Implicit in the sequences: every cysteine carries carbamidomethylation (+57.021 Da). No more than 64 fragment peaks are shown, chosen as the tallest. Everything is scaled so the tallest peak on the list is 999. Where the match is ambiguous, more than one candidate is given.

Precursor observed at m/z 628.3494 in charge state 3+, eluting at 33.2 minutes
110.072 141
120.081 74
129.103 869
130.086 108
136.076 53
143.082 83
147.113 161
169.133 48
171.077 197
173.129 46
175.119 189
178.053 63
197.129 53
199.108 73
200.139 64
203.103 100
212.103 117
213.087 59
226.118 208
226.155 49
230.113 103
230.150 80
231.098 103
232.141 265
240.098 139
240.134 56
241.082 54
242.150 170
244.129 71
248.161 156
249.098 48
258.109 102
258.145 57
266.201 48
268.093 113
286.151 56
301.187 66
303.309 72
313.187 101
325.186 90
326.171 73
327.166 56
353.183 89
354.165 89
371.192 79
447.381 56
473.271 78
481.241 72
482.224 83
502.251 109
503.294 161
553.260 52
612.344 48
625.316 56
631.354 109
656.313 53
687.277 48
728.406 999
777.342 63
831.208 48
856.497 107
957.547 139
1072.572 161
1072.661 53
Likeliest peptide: QEIQALKDTKPQVQTR
Estimated confidence: confident
Runners-up: none in contention
Formula: C80H139N25O27; Error: -0.5 ppm; Bond coverage: 9 of 15; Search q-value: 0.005; Organism: Mus musculus; Observed mass: 1882.026 Da; Order not fixed by the main ion series: Q1-E2, Q4-K7, V13-T15
Marked peaks:
- y1, 175.119
- y4, 503.294
- y5, 631.354
- y6, 728.406
- y7, 856.497
- y8, 957.547
- y9, 1072.572
- b2, 258.109
- b3, 371.192
- b2-H2O, 240.098
- b2-NH3, 241.082
- b3-H2O, 353.183
- b3-NH3, 354.165
- b4-H2O, 481.241
- b4-NH3, 482.224
- b5-NH3, 553.260
- a2, 230.113
- internal-IQA, 313.187
- internal-PQV, 325.186
- internal-KDTK, 473.271

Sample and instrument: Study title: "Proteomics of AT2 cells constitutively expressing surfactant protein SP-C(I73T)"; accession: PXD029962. The sample was taken from Mus musculus. Recorded for this sample: strain: C57BL/6J; material: isolated lung alveolar type 2 cells; genotype: wild type (WT/CreERT). Cleaved with trypsin. Instrument: Q Exactive HF; fragmentation: HCD.